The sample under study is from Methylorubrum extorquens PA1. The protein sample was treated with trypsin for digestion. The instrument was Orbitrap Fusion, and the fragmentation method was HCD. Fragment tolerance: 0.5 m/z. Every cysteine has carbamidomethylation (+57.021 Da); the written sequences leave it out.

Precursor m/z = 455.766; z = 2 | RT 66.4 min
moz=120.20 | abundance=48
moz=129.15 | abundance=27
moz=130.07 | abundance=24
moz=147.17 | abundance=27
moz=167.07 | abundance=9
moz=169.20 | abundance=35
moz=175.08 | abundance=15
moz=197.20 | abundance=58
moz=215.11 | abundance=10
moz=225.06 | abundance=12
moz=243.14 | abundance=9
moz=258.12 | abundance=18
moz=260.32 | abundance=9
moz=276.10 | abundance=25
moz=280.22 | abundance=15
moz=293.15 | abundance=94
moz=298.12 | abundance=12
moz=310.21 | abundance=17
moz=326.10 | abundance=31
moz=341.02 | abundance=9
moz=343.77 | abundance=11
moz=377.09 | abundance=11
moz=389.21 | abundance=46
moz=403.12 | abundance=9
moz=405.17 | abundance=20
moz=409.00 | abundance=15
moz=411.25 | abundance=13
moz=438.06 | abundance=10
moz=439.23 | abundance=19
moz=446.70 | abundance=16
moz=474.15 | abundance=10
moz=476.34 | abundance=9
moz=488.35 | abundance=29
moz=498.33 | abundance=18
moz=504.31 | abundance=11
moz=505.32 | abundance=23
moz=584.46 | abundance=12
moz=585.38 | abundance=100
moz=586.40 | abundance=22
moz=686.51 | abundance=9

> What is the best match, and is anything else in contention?
#1 [Gln->pyro-Glu]-QLTPVLEK (99%)

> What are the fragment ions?
147.17 -> y1 | 276.10 -> y2 | 389.21 -> y3 | 488.35 -> y4 | 585.38 -> y5 | 293.15 -> y5++ | 686.51 -> y6 | 343.77 -> y6++ | 225.06 -> b2 | 326.10 -> b3 | 129.15 -> y1-H2O | 258.12 -> y2-H2O | 405.17 -> b4-H2O | 504.31 -> b5-H2O | 505.32 -> b5-NH3 | 197.20 -> a2 | 298.12 -> a3 | 446.70 -> precursor-H2O++ | 586.40 -> y5 iso1